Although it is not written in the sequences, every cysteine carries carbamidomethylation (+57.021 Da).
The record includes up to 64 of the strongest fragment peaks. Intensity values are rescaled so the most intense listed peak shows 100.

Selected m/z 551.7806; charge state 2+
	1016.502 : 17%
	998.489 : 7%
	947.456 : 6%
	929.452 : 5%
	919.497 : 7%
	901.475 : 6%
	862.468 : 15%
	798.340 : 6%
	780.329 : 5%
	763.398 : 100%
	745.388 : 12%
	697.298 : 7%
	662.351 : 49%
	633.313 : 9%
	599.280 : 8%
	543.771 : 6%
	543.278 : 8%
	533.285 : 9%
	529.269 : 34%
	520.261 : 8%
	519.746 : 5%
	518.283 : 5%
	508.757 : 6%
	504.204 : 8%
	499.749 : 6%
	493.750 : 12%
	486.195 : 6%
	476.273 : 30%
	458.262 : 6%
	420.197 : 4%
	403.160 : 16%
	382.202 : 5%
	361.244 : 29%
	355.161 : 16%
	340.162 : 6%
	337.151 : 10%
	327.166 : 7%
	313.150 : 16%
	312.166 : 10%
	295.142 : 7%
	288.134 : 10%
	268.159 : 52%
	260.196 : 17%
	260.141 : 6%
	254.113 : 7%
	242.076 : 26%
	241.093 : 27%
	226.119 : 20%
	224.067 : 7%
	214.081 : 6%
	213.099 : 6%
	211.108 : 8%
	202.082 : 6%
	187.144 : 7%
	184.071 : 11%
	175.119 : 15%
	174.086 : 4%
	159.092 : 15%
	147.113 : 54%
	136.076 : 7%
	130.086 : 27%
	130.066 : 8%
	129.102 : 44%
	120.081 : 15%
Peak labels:
y(1)-H2O: 129.102
y(1)-NH3: 130.086
y(1): 147.113
imm W: 159.092
b(2): 184.071
a(3): 213.099
b(3)-NH3: 224.067
int. S[Dehydrated]GV: 226.119
b(3): 241.093
int. TW-CO: 260.141
y(2): 260.196
int. TW: 288.134
a(4): 312.166
int. S[Dehydrated]GVT: 327.166
b(4): 340.162
y(3): 361.244
y(6)(2+): 382.202
int. TWD: 403.160
y(4)-H2O: 458.262
y(4): 476.273
y(5): 662.351
y(6)-H2O: 745.388
y(6): 763.398
y(7): 862.468
y(8)-H2O: 901.475
Ranked matches:
1. NS[Dehydrated]GVTWDTLK (75%)
Observed mass: 1101.547 Da

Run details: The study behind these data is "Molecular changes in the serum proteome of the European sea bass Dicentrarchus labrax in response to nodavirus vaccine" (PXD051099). This one is from Dicentrarchus labrax. Conditions of this sample: material: blood serum. Protein digestion was performed with trypsin. Spectra were acquired on Orbitrap Exploris 480.